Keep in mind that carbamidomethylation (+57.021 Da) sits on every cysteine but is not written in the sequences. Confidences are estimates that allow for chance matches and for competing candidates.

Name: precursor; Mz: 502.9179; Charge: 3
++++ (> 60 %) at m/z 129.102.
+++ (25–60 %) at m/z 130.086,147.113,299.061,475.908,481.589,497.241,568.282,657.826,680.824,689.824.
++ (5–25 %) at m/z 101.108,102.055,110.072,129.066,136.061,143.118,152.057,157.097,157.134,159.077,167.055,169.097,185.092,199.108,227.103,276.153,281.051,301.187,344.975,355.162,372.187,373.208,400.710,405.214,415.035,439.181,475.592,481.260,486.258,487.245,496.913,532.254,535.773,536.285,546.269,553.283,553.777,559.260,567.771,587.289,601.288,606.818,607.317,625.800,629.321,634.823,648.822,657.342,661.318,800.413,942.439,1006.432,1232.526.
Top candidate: KGADGVMRTM(+15.99)APEK (0.55); alternatively KGADGVM(+15.99)RTMAPEK (0.45)
The peaks do not settle the modification site.
Source protein: Clathrin coat assembly protein AP180 (SNAP91, O60641)
Position in protein: 150-163
Observed mass: 1505.732 Da
Assignments (first sequence):
147.11,y1
276.15,y2
373.21,y3
568.28,y10^2
625.80,y11^2
661.32,y12^2
689.82,y13^2
372.19,b4
532.25,b10^2
567.77,b11^2
680.82,b13^2
129.10,y1-H2O
130.09,y1-NH3
536.29,y10-CH4SO^2
657.83,y13-CH4SO^2
169.10,b2-NH3
355.16,b4-NH3
559.26,b11-NH3^2
101.11,a1
481.59,p-CH4SO^3
496.91,p-H2O^3
497.24,p-NH3^3
102.06,immonium E

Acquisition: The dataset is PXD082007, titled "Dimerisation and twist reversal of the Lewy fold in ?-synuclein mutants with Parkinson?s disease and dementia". The sample is from Homo sapiens. Recorded for this sample: material: brain; extract: sarkosyl-insoluble fraction; method: label-free LC-MS/MS, Q Exactive Plus. Protease for the digest: trypsin. Acquired with HCD fragmentation.